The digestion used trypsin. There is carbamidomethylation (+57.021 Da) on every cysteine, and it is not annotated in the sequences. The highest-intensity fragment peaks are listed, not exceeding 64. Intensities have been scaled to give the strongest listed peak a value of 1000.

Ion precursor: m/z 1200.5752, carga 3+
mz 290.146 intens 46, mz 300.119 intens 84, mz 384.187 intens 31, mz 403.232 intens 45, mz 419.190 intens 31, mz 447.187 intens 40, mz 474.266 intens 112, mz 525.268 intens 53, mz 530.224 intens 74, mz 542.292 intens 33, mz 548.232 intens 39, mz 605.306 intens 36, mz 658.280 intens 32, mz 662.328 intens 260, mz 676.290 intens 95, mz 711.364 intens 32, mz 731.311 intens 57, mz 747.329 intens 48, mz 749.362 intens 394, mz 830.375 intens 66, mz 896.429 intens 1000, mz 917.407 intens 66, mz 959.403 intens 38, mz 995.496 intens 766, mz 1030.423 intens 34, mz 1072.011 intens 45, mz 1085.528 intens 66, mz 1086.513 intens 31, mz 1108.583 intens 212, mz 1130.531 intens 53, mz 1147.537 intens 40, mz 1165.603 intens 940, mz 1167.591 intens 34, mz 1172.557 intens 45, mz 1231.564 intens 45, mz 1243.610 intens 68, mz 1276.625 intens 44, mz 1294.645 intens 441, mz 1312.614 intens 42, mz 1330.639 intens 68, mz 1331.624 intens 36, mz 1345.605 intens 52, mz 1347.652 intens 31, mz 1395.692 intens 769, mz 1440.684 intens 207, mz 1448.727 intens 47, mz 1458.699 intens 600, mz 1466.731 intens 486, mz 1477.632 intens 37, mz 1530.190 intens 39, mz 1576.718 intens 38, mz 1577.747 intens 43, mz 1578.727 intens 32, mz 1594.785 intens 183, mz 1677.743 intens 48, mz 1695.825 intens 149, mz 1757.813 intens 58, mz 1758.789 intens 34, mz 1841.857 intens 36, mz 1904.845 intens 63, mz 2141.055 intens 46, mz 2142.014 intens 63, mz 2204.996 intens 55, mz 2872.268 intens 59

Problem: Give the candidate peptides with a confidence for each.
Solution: LNTGGVSVGYHSASQPSDFTQATEGLVFSGMALDR
Probability: 0.99

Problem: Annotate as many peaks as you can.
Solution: 896.429 [y8] | 1165.603 [y11] | 1395.692 [y13] | 995.496 [y9] | 1458.699 [b15] | 1466.731 [y14] | 1294.645 [y12] | 749.362 [y7] | 662.328 [y6] | 1108.583 [y10] | 1440.684 [b15-H2O] | 1594.785 [y15] | 1695.825 [y16] | 474.266 [y4] | 676.290 [internal PSDFTQ] | 300.119 [internal PSD] | 1243.610 [b13] | 1330.639 [b14] | 1085.528 [b11] | 2142.014 [y20] | 1757.813 [b18] | 2204.996 [b22] | 525.268 [b6-NH3] | 1448.727 [y14-H2O] | 290.146 [y2] | 403.232 [y3] | 1172.557 [b12] | 1276.625 [y12-H2O] | 1577.747 [y15-NH3] | 1312.614 [b14-H2O] | 447.187 [internal PSDF] | 548.232 [internal PSDFT] | 605.306 [y5] | 542.292 [b6] | 711.364 [b8-NH3] | 384.187 [internal ASQP]